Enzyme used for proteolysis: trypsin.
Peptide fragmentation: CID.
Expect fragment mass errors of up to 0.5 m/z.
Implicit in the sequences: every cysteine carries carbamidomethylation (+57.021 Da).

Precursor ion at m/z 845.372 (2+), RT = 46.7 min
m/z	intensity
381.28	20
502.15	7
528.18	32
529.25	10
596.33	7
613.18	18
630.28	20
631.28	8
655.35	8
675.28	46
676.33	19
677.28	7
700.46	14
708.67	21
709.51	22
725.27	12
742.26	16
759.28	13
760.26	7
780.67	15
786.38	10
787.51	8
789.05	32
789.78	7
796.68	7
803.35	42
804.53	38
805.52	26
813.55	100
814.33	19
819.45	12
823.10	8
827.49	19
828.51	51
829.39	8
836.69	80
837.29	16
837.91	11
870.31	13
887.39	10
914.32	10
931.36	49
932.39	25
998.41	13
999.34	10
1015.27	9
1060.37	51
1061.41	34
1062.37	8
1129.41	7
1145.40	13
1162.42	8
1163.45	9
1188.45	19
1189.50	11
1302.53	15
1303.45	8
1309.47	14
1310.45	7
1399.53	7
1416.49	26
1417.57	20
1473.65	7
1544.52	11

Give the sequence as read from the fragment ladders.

In neutral form, the 2+ precursor at m/z 845.372 has a mass of 1688.729 Da.

y ions: C-terminus first, starting mass water plus a proton (19.018):
y(n) 381.28: +362.26 = an unassigned stretch
y(n) 528.18: +146.90 = perhaps F, or M(+15.99)
y(n) 675.28: +147.10 = F
y(n) 803.35: +128.07 = K/Q
y(n) 931.36: +128.01 = K/Q
y(n) 1060.37: +129.01 = E
y(n) 1188.45: +128.08 = K/Q
y(n) 1302.53: +114.08 = N
y(n) 1416.49: +113.96 = N
The gap from the last y ion to the whole peptide (MH+) is 273.25, which corresponds to a gap, perhaps C(+57.02) + L/I, or S + W

The b series goes from the N-terminus, and its starting value is a proton (1.007):
b(n) 502.15: +501.14 = an unassigned stretch
b(n) 630.28: +128.13 = K/Q
b(n) 759.28: +129.00 = E
b(n) 887.39: +128.11 = K/Q
b(n) 1015.27: +127.88 = K/Q
b(n) 1162.42: +147.15 = F
b(n) 1309.47: +147.05 = perhaps F, or M(+15.99)
From the final b ion to the whole peptide (MH+ minus water): 362.26 = an unassigned stretch

These steps get as far as <273.25>NN(K/Q)E(K/Q)(K/Q)F<147.05><362.26>, leaving the gaps open.

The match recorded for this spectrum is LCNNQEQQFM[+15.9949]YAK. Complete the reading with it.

Gap 273.25 -> LC[+57.0215] (273.115)
Gap 147.05 -> M[+15.9949] (147.035)
Gap 362.26 -> YAK (362.195)
The whole peptide comes to 1688.729 Da, against 1688.729 measured.

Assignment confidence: very high
Explained peaks: 381.28 -> y3, 528.18 -> y4, 675.28 -> y5, 803.35 -> y6, 931.36 -> y7, 1060.37 -> y8, 1188.45 -> y9, 1302.53 -> y10, 1416.49 -> y11, 708.67 -> y11(2+), 789.05 -> y12(2+), 502.15 -> b4, 630.28 -> b5, 759.28 -> b6, 887.39 -> b7, 1015.27 -> b8, 1162.42 -> b9, 1309.47 -> b10, 786.38 -> y6-17, 914.32 -> y7-17, 1399.53 -> y11-17, 613.18 -> b5-17, 742.26 -> b6-17, 870.31 -> b7-17, 998.41 -> b8-17, 1145.40 -> b9-17, 836.69 -> precursor-18(2+), 529.25 -> y4 13C, 631.28 -> b5 13C, 676.33 -> y5 13C, 760.26 -> b6 13C, 932.39 -> y7 13C, 999.34 -> b8-17 13C, 1061.41 -> y8 13C, 1189.50 -> y9 13C, 1303.45 -> y10 13C, 1310.45 -> b10 13C, 1417.57 -> y11 13C